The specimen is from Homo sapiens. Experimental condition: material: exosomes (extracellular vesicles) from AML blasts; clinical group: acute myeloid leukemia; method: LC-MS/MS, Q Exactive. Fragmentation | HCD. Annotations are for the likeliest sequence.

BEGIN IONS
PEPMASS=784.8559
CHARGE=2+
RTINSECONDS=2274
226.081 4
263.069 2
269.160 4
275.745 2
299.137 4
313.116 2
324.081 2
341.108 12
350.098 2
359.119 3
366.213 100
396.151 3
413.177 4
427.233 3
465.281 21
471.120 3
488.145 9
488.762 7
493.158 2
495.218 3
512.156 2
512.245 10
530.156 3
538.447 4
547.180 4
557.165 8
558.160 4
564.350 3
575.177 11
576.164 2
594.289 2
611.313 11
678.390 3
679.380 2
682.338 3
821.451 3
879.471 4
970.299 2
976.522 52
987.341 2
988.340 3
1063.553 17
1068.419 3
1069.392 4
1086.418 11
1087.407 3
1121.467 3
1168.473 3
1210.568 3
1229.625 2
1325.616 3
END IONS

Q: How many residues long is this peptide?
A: 14 residues long.

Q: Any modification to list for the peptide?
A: Yes, modified as follows: oxidation on M4.

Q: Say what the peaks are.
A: 269.160: y2 +IH, 366.213: y3 +P, 465.281: y4 +V, 564.350: y5 +V, 678.390: y6 +N, 879.471: y8 +SN, 976.522: y9 +P, 488.762: y9^2+, 1063.553: y10 +S, 1325.616: y12 +DM(ox), 359.119: b3 +END, 226.081: b2-18, 341.108: b3-18, 488.145: b4-18, 575.177: b5-18, 576.164: b5-17, 987.341: b9-18, 988.340: b9-17, 1086.418: b10-18, 1087.407: b10-17, 263.069: internal DM(ox), 299.137: internal PSN, 350.098: internal DM(ox)S, 413.177: internal PSNN, 427.233: internal NNVV, 512.245: internal PSNNV, 611.313: internal PSNNVV

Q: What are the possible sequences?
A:
1. ENDM(ox)SPSNNVVPIH (99%)

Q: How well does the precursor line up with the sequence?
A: m/z (calc) = 784.8541; error = +2.3 ppm.